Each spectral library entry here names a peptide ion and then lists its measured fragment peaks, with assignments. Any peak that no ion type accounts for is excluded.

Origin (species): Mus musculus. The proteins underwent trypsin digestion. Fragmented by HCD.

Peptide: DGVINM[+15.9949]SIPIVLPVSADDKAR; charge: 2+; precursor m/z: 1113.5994
pic 175.119 intensité 5 y1
pic 228.134 intensité 2 int. IN
pic 262.085 intensité 5 int. NM[+15.9949]
pic 272.124 intensité 8 b3
pic 331.106 intensité 5 int. NM[+15.9949]S-18
pic 349.118 intensité 2 int. NM[+15.9949]S
pic 374.250 intensité 6 y3
pic 375.170 intensité 2 int. INM[+15.9949]
pic 385.209 intensité 2 b4
pic 462.201 intensité 3 int. INM[+15.9949]S
pic 474.236 intensité 8 int. VINM[+15.9949]
pic 482.222 intensité 2 b5-17
pic 489.278 intensité 6 y4
pic 499.251 intensité 3 b5
pic 629.257 intensité 4 b6-17
pic 646.285 intensité 5 b6
pic 715.306 intensité 10 b7-18
pic 716.293 intensité 5 b7-17
pic 733.315 intensité 6 b7
pic 762.374 intensité 4 y7
pic 782.401 intensité 2 b8-64
pic 818.406 intensité 3 a8
pic 828.389 intensité 10 b8-18
pic 846.398 intensité 5 b8
pic 958.494 intensité 29 y9
pic 1056.547 intensité 2 b10
pic 1071.579 intensité 12 y10
pic 1081.589 intensité 3 precursor-64^2
pic 1170.646 intensité 8 y11
pic 1380.784 intensité 100 y13
pic 1580.892 intensité 6 y15
Match probability: 99%

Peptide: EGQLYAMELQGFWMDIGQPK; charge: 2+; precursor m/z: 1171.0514
pic 186.087 intensité 16 int. GQ
pic 226.155 intensité 10 y2-18
pic 242.149 intensité 10 int. QL
pic 244.165 intensité 70 y2
pic 297.119 intensité 67 b3-18
pic 299.171 intensité 12 int. GQL
pic 315.129 intensité 76 b3
pic 355.196 intensité 10 y3-17
pic 400.218 intensité 11 a4
pic 410.203 intensité 35 b4-18
pic 428.213 intensité 22 b4
pic 429.247 intensité 54 y4
pic 542.329 intensité 52 y5
pic 573.266 intensité 37 b5-18
pic 591.275 intensité 17 b5
pic 644.301 intensité 33 b6-18
pic 645.291 intensité 13 b6-17
pic 657.357 intensité 30 y6
pic 662.313 intensité 24 b6
pic 775.343 intensité 11 b7-18
pic 788.399 intensité 32 y7
pic 793.350 intensité 15 b7
pic 904.389 intensité 12 b8-18
pic 922.397 intensité 22 b8
pic 974.474 intensité 45 y8
pic 1035.477 intensité 13 b9
pic 1121.542 intensité 26 y9
pic 1162.542 intensité 10 precursor-17^2
pic 1178.565 intensité 100 y10
pic 1289.606 intensité 34 y11-17
pic 1306.623 intensité 50 y11
pic 1419.708 intensité 66 y12
pic 1531.714 intensité 10 y13-17
pic 1548.752 intensité 55 y13
pic 1679.792 intensité 61 y14
pic 1750.833 intensité 65 y15
pic 1913.900 intensité 31 y16
Match probability: 99%

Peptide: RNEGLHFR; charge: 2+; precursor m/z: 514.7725
pic 84.045 intensité 5 E-18 immonium
pic 86.097 intensité 30 L/I immonium
pic 102.055 intensité 5 E immonium
pic 110.072 intensité 100 H immonium
pic 112.087 intensité 10 R-17 immonium
pic 120.081 intensité 12 F immonium
pic 157.109 intensité 10 y1-18
pic 158.091 intensité 9 y1-17
pic 175.119 intensité 62 y1
pic 354.184 intensité 10 b6^2
pic 505.776 intensité 16 precursor-18^2
pic 506.260 intensité 59 precursor-17^2
pic 553.275 intensité 7 b5-17
pic 570.301 intensité 9 b5
pic 629.349 intensité 7 y5
pic 707.355 intensité 7 b6
pic 854.426 intensité 5 b7
pic 872.445 intensité 6 y7
Match probability: 99%

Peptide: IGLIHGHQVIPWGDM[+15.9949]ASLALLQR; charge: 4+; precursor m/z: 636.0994
pic 175.119 intensité 41 y1
pic 416.260 intensité 46 y3
pic 428.742 intensité 37 b8^2
pic 456.186 intensité 47 int. PWGD
pic 478.277 intensité 40 b9^2
pic 529.345 intensité 54 y4
pic 534.817 intensité 23 b10^2
pic 600.382 intensité 100 y5
pic 676.378 intensité 15 b12^2
pic 713.465 intensité 54 y6
pic 800.501 intensité 51 y7
pic 955.548 intensité 35 b9
pic 1068.630 intensité 89 b10
Match probability: 99%